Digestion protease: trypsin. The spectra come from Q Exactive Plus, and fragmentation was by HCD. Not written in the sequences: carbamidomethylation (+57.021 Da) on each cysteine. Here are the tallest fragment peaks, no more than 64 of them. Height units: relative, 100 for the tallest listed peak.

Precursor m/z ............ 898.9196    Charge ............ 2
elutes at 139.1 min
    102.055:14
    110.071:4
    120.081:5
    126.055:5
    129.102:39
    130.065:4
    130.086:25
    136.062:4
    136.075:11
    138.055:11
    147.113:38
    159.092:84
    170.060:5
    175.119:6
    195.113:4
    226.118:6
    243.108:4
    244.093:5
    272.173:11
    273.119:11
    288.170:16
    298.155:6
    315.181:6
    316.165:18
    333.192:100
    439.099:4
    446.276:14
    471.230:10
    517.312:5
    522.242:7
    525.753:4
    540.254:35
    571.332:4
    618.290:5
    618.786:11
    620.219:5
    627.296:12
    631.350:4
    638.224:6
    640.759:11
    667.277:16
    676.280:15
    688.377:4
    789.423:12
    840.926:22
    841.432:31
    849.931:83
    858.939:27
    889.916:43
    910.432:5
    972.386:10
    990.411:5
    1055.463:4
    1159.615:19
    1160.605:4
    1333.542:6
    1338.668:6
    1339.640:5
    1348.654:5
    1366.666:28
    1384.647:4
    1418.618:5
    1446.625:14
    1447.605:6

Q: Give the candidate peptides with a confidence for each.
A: ENARS(ph)PSSVTGNALWK
Confidence: 99%

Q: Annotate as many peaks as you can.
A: 333.192 y2, 159.092 imm(W), 849.931 prec-H3PO4 2+, 889.916 prec-H2O 2+, 129.102 y1-H2O, 147.113 y1, 540.254 b5-H3PO4, 1366.666 b14-H3PO4, 130.086 y1-NH3, 1159.615 y11, 316.165 y2-NH3, 667.277 b13-H2O 2+, 676.280 b13 2+, 446.276 y3, 1446.625 b14-H2O, 102.055 a1, 627.296 b13-H3PO4 2+, 789.423 y7, 640.759 b12 2+, 273.119 int TGN, 471.230 b4, 315.181 y2-H2O, 1333.542 b13-H2O, 1447.605 b14-NH3, 638.224 b5, 990.411 b9-H2O, 517.312 y4, 910.432 b9-H3PO4, 244.093 b2, 620.219 b5-H2O, 688.377 y6, 631.350 y5, 243.108 int GNA

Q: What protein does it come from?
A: Telomeric repeat-binding factor 2-interacting protein 1 (TERF2IP, Q9NYB0), residues 150 to 165.

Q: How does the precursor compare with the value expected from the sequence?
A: Computed m/z 898.9200, giving -0.4 ppm error.